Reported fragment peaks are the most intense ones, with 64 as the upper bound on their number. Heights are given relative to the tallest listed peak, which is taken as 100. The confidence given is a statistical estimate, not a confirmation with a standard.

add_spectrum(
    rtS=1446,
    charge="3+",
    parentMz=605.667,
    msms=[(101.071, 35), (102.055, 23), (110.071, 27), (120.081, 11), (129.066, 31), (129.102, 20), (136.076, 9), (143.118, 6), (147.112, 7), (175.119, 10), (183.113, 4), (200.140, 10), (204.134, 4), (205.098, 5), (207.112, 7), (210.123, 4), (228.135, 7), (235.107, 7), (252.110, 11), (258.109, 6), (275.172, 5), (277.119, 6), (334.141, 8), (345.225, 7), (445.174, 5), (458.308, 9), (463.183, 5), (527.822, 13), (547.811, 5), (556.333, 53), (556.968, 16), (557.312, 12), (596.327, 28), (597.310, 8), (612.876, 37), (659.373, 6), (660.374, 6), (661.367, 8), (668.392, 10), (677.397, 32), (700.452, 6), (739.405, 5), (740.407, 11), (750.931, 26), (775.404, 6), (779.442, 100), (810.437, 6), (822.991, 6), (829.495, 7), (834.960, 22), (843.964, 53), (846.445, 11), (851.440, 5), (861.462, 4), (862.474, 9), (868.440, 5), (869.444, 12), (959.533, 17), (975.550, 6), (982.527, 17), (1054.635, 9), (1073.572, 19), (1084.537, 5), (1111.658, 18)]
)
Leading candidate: GAEGFEIGPKENKLGIR
Posterior probability: 0.99
Next best: none in contention
Calculated mass: 1813.9686 Da; Share of listed intensity explained: 60%; Species: Cellulophaga lytica; Observed mass: 1813.979 Da; Residues whose order the peaks leave open: G1-A2, P9-K10, N12-K13, G15-I16
Explained peaks: 101.071 [a2], 102.055 [Imm-E], 120.081 [Imm-F], 129.066 [b2], 175.119 [y1], 205.098 [int(GF)], 258.109 [b3], 277.119 [int(FE)], 334.141 [int(EGF)], 345.225 [y3], 458.308 [y4], 463.183 [int(EGFE)], 527.822 [y9(2+)], 556.333 [y10(2+)], 612.876 [y11(2+)], 668.392 [y12-H2O(2+)], 677.397 [y12(2+)], 700.452 [y6], 750.931 [y13(2+)], 779.442 [y14(2+)], 829.495 [y7], 834.960 [y15-H2O(2+)], 843.964 [y15(2+)], 1054.635 [y9], 1111.658 [y10]
Likely also present: HNLANPFIER [z=2] - 252.110 [b2], 661.367 [y5], 846.445 [y7], 959.533 [y8], 1073.572 [y9]

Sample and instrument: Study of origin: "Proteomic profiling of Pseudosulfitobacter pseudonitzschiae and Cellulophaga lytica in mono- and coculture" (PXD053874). Organisms in this study: Cellulophaga lytica and Pseudosulfitobacter pseudonitzschiae. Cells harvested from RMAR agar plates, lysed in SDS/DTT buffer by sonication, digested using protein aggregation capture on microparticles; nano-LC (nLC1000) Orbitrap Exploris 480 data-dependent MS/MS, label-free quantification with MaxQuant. Conditions of this sample: material: cells from agar colonies; medium: RMAR agar (1.2% agar). Proteins were subjected to digestion with trypsin. MS2 spectra: HCD, acquired on Orbitrap Exploris 480.